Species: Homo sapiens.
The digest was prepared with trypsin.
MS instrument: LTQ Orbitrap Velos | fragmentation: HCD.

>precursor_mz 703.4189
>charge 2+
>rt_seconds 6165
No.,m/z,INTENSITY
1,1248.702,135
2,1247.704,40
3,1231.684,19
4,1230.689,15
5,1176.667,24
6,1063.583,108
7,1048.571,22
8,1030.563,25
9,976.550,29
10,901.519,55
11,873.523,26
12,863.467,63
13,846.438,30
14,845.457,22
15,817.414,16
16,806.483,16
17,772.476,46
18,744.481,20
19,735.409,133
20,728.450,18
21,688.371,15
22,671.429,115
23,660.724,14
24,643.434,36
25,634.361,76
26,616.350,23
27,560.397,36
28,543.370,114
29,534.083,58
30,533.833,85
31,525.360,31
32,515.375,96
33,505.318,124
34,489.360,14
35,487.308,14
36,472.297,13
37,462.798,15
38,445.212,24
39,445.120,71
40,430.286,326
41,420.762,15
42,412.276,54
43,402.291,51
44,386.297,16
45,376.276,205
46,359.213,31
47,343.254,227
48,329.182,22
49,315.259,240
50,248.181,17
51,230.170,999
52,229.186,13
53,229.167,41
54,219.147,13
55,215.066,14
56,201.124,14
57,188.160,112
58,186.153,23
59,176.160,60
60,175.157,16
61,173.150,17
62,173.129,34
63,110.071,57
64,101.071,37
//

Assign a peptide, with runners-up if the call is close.
1) (+229.16)-ISIQTEEK(+229.16) (99%)

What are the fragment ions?
230.170 whole tag, 430.286 b2, 315.259 a1, 343.254 b1, 376.276 y1, 735.409 y4, 505.318 y2, 671.429 b4, 543.370 b3, 1063.583 y7, 515.375 a3, 634.361 y3, 863.467 y5, 901.519 b6, 412.276 b2-H2O, 402.291 a2, 772.476 b5, 101.071 imm(Q), 643.434 a4, 173.129 int SI-CO, 525.360 b3-H2O, 846.438 y5-NH3, 976.550 y6, 873.523 a6, 1030.563 b7, 616.350 y3-H2O, 329.182 int SIQ, 845.457 y5-H2O, 744.481 a5, 201.124 int SI, 487.308 y2-H2O

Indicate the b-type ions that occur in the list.
b1, b2, b3, b4, b5, b6 and b7.

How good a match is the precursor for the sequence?
By calculation the m/z is 703.4188, which means an error of +0.2 ppm.

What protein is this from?
Semenogelin-2 (SEMG2, Q02383), residues 314 to 321.